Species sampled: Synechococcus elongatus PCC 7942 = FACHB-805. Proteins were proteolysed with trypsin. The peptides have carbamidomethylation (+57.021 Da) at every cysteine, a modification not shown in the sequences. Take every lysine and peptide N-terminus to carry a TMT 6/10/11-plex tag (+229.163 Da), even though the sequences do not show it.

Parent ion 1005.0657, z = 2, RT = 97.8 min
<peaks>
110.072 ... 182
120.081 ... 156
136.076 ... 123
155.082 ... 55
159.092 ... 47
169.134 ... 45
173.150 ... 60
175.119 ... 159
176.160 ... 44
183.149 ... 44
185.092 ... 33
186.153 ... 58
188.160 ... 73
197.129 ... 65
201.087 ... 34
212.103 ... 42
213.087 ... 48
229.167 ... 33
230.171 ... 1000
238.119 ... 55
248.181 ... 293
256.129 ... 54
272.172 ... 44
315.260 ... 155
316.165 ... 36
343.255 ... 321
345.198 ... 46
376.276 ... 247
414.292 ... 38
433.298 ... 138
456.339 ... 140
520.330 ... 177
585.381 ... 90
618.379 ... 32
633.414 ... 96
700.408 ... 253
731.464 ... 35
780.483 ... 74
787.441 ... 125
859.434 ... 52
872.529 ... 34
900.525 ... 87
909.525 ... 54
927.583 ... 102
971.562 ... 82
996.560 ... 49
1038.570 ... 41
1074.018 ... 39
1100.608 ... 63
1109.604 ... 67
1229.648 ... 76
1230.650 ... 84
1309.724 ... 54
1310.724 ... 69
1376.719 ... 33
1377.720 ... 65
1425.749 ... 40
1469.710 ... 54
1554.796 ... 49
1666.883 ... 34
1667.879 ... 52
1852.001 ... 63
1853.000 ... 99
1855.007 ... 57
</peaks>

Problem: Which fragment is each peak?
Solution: y1 +K 376.276, y2 +G 433.298, y3 +S 520.330, y4 +L 633.414, y5 +F 780.483, y6 +E 909.525, y7 +E 1038.570, y8 +A 1109.604, y10 +SL 1309.724, y13 +LED 1666.883, b1 +L 343.255, b2 +L 456.339, b3 +E 585.381, b4 +D 700.408, b5 +S 787.441, b6 +L 900.525, b7 +A 971.562, b8 +E 1100.608, b9 +E 1229.648, b10 +F 1376.719, a1 315.260, a6 872.529, parent-NH3(2+) 996.560, internal AE 201.087, imm F 120.081, tag ion 230.171, b9+i 1230.650, y10+i 1310.724, y13+i 1667.879

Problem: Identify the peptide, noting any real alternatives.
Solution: LLEDSLAEEFLSGK
Chance of being right: 99%
Other possibilities: nothing close
Apparently also in the isolation window: IFSNASTEFGADPNTHIDPVVLGLPGTLPVLNQK (4+), giving y3 618.379, y4 731.464, y6 927.583, b12 1469.710